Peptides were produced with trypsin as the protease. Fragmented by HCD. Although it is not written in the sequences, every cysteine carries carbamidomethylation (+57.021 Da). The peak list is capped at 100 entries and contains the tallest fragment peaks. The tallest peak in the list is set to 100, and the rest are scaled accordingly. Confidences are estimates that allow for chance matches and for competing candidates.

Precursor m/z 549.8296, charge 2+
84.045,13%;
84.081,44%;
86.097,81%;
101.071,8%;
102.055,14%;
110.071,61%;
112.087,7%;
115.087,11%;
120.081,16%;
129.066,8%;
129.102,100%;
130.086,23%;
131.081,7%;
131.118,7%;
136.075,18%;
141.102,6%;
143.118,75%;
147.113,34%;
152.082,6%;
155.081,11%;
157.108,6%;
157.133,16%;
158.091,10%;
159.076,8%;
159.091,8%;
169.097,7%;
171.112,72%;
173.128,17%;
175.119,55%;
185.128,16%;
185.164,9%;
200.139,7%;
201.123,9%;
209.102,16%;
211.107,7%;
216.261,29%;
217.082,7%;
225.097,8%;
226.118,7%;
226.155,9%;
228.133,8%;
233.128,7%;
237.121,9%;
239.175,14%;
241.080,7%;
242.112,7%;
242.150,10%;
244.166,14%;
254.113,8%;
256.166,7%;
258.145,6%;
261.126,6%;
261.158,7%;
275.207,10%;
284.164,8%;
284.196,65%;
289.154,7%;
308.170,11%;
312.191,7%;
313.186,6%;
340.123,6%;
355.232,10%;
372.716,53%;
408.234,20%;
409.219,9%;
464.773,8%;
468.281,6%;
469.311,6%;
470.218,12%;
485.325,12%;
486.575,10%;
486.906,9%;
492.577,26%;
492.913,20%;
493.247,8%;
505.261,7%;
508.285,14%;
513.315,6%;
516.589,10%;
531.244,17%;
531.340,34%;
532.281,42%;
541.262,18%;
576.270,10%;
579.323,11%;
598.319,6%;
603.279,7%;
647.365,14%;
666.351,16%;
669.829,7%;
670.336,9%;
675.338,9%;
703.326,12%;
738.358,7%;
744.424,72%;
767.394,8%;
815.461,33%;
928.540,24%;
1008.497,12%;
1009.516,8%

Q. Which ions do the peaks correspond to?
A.
147.113: y1
275.207: y2
647.365: y6
744.424: y7
372.716: y7^2
815.461: y8
408.234: y8^2
928.540: y9
464.773: y9^2
171.112: b2
284.196: b3
355.232: b4
129.102: y1-18
130.086: y1-17
143.118: a2
242.112: internal PSG
598.319: internal PSGVEK
84.045: imm E-18
84.081: imm K-17
86.097: imm L/I
102.055: imm E

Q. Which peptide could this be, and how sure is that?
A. AVIAPSGVEKK (confidence 99%)
Looks chimeric with: VAHSDKPGSTSAVSFR [z=3] - y1 175.119, b3 308.170, y3 409.219, y4 508.285, y5 579.323, y6 666.351